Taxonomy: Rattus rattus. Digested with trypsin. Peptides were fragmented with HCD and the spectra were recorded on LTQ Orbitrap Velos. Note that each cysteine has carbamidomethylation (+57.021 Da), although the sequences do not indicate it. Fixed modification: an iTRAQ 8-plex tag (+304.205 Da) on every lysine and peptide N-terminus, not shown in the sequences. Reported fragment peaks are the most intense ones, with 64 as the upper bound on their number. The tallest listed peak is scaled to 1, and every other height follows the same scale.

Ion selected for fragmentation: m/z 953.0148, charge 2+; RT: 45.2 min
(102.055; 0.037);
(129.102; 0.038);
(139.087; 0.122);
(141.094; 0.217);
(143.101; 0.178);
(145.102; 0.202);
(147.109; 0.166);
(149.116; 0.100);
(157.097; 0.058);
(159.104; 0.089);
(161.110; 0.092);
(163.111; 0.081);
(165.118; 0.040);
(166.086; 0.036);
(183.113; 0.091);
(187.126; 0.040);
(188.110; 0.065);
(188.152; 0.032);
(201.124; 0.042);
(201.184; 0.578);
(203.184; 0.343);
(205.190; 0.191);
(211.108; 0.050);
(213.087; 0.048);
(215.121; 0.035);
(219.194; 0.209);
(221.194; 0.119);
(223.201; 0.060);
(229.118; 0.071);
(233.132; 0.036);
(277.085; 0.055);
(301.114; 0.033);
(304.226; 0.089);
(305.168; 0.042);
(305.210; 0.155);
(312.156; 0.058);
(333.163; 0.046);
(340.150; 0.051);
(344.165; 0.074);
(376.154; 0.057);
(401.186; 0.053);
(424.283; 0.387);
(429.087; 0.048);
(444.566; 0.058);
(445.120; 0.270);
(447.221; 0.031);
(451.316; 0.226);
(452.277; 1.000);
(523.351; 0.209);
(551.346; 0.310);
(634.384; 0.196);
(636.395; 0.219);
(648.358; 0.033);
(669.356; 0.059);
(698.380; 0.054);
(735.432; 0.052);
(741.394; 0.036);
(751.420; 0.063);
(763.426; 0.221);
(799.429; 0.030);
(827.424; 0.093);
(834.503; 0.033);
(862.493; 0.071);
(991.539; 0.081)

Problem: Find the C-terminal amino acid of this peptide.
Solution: The residue is lysine (K).

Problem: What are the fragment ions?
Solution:
451.316: y1
636.395: y3
751.420: y4
452.277: b1
551.346: b2
698.380: b3
827.424: b4
634.384: b3-CH4SO
763.426: b4-CH4SO
862.493: b5-CH4SO
991.539: b6-CH4SO
424.283: a1
523.351: a2
799.429: a4
301.114: int(DGQ)
376.154: int(VM[Oxidation]E)
102.055: imm(E)
305.210: intact tag

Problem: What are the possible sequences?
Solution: FVM[Oxidation]EVEVDGQK
Match confidence: 99%
Alternatives: none

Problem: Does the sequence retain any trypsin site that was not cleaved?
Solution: Zero missed sites.

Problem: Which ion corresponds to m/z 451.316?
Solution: Peak at m/z 451.316, assigned y1: the last residue (K), charge 1+.

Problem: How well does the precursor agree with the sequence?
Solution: The error is -1.3 ppm, given a calculated m/z of 953.0160.

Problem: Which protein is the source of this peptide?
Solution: Spermatid perinuclear RNA-binding protein (Strbp, Q9JKU6, Rattus norvegicus), residues 542 to 552; the same sequence is also encoded elsewhere (other genes: 1).